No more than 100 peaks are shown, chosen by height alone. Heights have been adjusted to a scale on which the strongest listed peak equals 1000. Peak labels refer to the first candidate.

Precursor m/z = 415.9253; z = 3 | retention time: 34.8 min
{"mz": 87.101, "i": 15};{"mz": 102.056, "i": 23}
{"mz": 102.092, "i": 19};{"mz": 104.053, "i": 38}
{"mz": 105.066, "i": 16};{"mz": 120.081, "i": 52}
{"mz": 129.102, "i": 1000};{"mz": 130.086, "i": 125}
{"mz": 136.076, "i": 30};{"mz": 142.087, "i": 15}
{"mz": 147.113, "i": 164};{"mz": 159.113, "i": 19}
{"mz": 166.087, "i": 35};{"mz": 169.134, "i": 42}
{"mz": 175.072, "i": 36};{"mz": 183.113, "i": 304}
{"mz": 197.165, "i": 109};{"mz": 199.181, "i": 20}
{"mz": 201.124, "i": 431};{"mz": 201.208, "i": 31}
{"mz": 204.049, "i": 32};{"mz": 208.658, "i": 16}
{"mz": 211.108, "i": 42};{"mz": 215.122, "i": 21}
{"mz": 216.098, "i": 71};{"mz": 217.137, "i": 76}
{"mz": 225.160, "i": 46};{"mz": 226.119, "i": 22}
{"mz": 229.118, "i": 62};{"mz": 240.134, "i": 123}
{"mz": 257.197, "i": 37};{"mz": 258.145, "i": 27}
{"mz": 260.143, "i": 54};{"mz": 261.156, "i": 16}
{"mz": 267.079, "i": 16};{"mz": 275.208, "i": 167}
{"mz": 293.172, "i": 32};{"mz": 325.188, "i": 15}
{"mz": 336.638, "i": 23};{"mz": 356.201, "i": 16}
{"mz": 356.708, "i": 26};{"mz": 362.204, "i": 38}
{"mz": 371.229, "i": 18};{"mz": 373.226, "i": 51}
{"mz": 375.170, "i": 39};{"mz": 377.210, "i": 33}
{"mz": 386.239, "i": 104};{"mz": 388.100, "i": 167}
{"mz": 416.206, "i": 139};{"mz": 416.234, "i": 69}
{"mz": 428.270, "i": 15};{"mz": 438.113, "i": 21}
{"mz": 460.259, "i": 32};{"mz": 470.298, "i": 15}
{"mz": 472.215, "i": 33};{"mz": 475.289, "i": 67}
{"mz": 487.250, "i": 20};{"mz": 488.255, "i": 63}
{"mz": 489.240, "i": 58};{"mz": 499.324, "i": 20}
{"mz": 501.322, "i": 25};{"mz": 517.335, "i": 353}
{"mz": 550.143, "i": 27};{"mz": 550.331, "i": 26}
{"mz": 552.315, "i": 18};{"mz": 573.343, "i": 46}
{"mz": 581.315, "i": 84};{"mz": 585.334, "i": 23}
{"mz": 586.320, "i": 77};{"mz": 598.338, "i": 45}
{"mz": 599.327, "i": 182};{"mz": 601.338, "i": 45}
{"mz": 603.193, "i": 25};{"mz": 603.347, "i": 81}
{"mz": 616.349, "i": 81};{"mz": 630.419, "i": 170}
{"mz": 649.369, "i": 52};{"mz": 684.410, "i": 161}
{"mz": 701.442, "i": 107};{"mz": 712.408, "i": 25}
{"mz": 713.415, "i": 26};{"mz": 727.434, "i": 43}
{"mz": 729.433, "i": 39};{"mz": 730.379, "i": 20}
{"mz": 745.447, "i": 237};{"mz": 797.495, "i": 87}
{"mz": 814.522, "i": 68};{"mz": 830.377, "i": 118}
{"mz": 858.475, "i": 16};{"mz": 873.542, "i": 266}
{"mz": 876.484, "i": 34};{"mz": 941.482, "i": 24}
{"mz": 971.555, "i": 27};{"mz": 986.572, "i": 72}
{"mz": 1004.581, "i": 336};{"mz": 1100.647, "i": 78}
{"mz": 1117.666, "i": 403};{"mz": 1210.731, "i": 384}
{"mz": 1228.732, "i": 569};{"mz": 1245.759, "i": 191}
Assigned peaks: 129.102 is y1-18, 1117.666 is y9, 517.335 is y4, 1004.581 is y8, 873.542 is y7, 745.447 is y6, 1245.759 is parent, 599.327 is b5-17, 630.419 is y5, 275.208 is y2, 147.113 is y1, 130.086 is y1-17, 701.442 is a6, 386.239 is y3-18, 616.349 is b5, 1100.647 is y9-17, 986.572 is y8-18, 488.255 is internal-IMKD, 373.226 is b3, 225.160 is b2-17, 598.338 is b5-18, 727.434 is y6-18, 729.433 is b6, 375.170 is internal-MKD, 104.053 is imm. M, 257.197 is y2-18, 971.555 is b8, 356.708 is b6-17^2+, 550.331 is b9^2+, 712.408 is b6-17, 501.322 is b4, 102.056 is imm. E, 499.324 is y4-18, 371.229 is internal-LEK, 356.201 is b3-17, 470.298 is internal-KDIL, 428.270 is y7-18^2+
Assignment: KIMKDILEKK (confident)
Modified residues: none; Molecular formula: C56H104N14O15S; Matched intensity: 51%; Bond coverage: 8 of 9; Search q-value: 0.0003; Residues the ladder does not order: L7-E8

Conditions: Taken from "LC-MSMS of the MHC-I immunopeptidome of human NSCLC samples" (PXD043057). The sample analysed here came from Homo sapiens. Experimental condition: material: lung tumor tissue; clinical group: non-small cell lung carcinoma; extract: MHC class I immunoprecipitation (W6/32), eluted peptides. Was there a digestion step? No, the peptides were measured without protease treatment. What were the spectra measured on? orbitrap.